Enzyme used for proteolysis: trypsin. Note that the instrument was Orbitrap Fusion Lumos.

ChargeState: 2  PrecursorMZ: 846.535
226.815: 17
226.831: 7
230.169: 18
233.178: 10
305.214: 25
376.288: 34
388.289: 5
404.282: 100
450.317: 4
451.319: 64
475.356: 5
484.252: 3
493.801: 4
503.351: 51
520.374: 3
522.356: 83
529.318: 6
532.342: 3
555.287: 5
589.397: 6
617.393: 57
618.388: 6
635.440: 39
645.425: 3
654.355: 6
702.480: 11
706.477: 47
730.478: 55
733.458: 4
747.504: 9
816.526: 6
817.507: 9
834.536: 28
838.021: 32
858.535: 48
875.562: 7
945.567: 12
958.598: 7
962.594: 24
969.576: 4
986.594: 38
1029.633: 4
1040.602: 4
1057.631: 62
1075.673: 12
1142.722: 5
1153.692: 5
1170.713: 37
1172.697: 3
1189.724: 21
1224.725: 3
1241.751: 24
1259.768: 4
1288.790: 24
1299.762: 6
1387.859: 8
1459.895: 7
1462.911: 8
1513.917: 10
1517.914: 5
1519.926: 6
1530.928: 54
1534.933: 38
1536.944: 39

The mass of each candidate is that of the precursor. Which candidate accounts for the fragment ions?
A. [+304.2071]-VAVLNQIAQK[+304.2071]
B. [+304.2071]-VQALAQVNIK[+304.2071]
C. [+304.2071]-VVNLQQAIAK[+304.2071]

Candidate C.

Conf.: very strong, 99%
Matched peaks:
451.319 → y1
522.356 → y2
635.440 → y3
706.477 → y4
834.536 → y5
962.594 → y6
1075.673 → y7
1189.724 → y8
1288.790 → y9
404.282 → b1
503.351 → b2
617.393 → b3
730.478 → b4
858.535 → b5
986.594 → b6
1057.631 → b7
1170.713 → b8
1241.751 → b9
817.507 → y5-NH3
945.567 → y6-NH3
1172.697 → y8-NH3
969.576 → b6-NH3
1040.602 → b7-NH3
1153.692 → b8-NH3
1224.725 → b9-NH3
376.288 → a1
475.356 → a2
589.397 → a3
702.480 → a4
958.598 → a6
1029.633 → a7
1142.722 → a8
838.021 → p-NH3++
484.252 → NLQQ internal
305.214 → cleaved tag